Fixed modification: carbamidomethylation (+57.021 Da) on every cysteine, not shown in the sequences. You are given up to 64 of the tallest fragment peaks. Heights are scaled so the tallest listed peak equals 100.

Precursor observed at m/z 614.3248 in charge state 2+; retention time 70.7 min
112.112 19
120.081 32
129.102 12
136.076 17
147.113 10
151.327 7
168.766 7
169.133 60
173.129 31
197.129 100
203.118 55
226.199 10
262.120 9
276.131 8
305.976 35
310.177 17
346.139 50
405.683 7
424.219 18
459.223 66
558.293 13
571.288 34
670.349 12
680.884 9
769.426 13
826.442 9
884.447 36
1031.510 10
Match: [+26.0157]-LGFDVVFNYK (fairly confident, 90%)
Precursor mass error: +1.2 ppm
Bond coverage: 8 of 9
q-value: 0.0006
From protein: Prostaglandin reductase 1 (PTGR1, Q14914)
Position in protein: 185-194
Organism: Homo sapiens
Assignments: {"197.129": "b2", "459.223": "b4", "169.133": "a2", "884.447": "y7", "571.288": "y4", "120.081": "immonium F", "112.112": "a1", "424.219": "y3", "136.076": "immonium Y", "310.177": "y2", "558.293": "b5", "769.426": "y6", "670.349": "y5", "129.102": "y1-H2O", "147.113": "y1", "1031.510": "y8", "262.120": "internal FN"}

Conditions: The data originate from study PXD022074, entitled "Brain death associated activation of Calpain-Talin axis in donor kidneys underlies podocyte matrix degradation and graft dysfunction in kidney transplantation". Species: Homo sapiens. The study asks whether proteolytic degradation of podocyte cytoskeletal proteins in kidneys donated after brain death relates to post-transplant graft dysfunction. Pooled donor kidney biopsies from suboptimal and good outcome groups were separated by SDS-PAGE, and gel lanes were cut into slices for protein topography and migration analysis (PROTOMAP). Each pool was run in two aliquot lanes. Digestion was done with trypsin. Analysis was carried out on Q Exactive HF.